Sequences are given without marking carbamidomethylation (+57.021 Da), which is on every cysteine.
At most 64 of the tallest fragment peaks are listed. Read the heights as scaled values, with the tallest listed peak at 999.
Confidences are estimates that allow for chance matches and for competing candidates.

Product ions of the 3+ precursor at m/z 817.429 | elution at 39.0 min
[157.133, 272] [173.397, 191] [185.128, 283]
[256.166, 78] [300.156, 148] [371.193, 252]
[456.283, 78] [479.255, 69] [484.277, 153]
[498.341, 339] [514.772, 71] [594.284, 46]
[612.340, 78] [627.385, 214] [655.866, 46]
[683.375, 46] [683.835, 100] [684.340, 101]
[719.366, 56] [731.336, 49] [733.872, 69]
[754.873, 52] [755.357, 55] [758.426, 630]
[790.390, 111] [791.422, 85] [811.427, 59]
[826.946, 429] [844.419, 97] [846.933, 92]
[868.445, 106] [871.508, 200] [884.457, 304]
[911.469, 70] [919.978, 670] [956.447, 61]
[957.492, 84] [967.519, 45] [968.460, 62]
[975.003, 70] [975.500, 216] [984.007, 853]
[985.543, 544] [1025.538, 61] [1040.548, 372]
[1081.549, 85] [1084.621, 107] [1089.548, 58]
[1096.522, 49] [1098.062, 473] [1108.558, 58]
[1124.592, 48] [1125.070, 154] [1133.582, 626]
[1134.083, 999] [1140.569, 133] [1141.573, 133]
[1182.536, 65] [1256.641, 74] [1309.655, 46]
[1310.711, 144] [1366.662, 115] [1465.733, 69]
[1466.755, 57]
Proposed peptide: ALADLQADARDPEVNLMEPLIR (confident, 99%)
Mods: none
Calculated monoisotopic mass: 2449.2635 Da
Share of listed intensity explained: 87%
Protein: Methylmalonyl-CoA mutase large subunit (mutB, A0A0D8FW88)
Position in protein: 504-525
Neutral mass: 2449.265 Da
Assignments: y_20 2+ iso1 = 1134.083 | y_17 2+ = 984.007 | y_16 2+ = 919.978 | y_6 = 758.426 | y_20 2+ = 1133.582 | y_8 = 985.543 | y_19 2+ = 1098.062 | y_14 2+ = 826.946 | y_18 2+ = 1040.548 | y_4 = 498.341 | y_15 2+ = 884.457 | b_2 = 185.128 | a_2 = 157.133 | b_4 = 371.193 | y_17-NH3 2+ = 975.500 | y_5 = 627.385 | y_7 = 871.508 | y_20-NH3 2+ = 1125.070 | b_5 = 484.277 | int(LAD) = 300.156 | y_11 = 1310.711 | b_11 iso1 = 1141.573 | b_11 = 1140.569 | b_13 = 1366.662 | b_15 2+ = 790.390 | y_9 = 1084.621 | int(PEVNLM) = 684.340 | b_13 2+ = 683.835 | b_16 2+ = 846.933 | y_13 2+ = 791.422 | b_3 = 256.166 | b_6 = 612.340 | a_5 = 456.283 | y_16-NH3 2+ = 911.469 | y_17-H2O 2+ = 975.003 | b_14 = 1465.733 | b_18-NH3 2+ = 968.460 | b_10 = 1025.538 | parent-H2O 3+ = 811.427 | y_19-NH3 2+ = 1089.548 | y_11 2+ = 655.866 | b_7 = 683.375
Another precursor seems to contribute: RAESTGEIIALDINVGDTVVYSK (3+, m/z 817.43): b_7 = 731.336 | b_8 = 844.419 | y_8 = 868.445 | y_10 = 1081.549

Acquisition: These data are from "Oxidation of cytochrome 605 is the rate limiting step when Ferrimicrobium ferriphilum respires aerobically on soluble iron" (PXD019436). Source species: Ferrimicrobium acidiphilum DSM 19497. Sample details: run type: fraction series; strain: DSM 19497; material: cells; fraction: basic reverse phase fraction 10. Cleaved with trypsin. Run on Orbitrap Fusion, fragmented with HCD.